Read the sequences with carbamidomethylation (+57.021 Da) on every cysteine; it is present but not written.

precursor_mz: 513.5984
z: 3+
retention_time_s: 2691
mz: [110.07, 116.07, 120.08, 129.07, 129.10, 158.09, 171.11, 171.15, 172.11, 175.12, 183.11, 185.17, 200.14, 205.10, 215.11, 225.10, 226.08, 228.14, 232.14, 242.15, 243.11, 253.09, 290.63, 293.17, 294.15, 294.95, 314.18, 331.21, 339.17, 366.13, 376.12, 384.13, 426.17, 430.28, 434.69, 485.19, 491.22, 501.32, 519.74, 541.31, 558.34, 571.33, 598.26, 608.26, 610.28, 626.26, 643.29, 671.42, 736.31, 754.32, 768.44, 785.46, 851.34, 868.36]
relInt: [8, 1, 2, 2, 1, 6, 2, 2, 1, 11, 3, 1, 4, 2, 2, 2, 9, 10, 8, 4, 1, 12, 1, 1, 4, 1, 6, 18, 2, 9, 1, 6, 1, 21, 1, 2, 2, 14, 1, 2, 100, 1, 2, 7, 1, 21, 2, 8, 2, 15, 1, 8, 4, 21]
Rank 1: HDMELQNLGAVVGR
Probability correct: 0.99
Modified residues: none | Chemical formula: C64H107N21O21S | Precursor error: +4.1 ppm | Explained intensity: 90% | Bonds covered: 11 of 13 | Species: Homo sapiens | Observed mass: 1537.773 Da | Order not fixed by the main ion series: H1-D2, E4-L5
Assignments:
m/z 175.12: y_1
m/z 232.14: y_2
m/z 331.21: y_3
m/z 430.28: y_4
m/z 501.32: y_5
m/z 558.34: y_6
m/z 671.42: y_7
m/z 785.46: y_8
m/z 253.09: b_2
m/z 384.13: b_3
m/z 626.26: b_5
m/z 754.32: b_6
m/z 868.36: b_7
m/z 434.69: b_7++
m/z 491.22: b_8++
m/z 519.74: b_9++
m/z 158.09: y_1-NH3
m/z 215.11: y_2-NH3
m/z 314.18: y_3-NH3
m/z 541.31: y_6-NH3
m/z 768.44: y_8-NH3
m/z 366.13: b_3-H2O
m/z 608.26: b_5-H2O
m/z 736.31: b_6-H2O
m/z 851.34: b_7-NH3
m/z 426.17: b_7-NH3++
m/z 225.10: a_2
m/z 598.26: a_5
m/z 129.07: int. GA
m/z 171.11: int. LG
m/z 200.14: int. NL-CO
m/z 228.14: int. NL
m/z 242.15: int. LQ
m/z 243.11: int. QN
m/z 376.12: int. DME
m/z 110.07: imm(H)

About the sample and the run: Source species: Homo sapiens. Fragmentation method: HCD.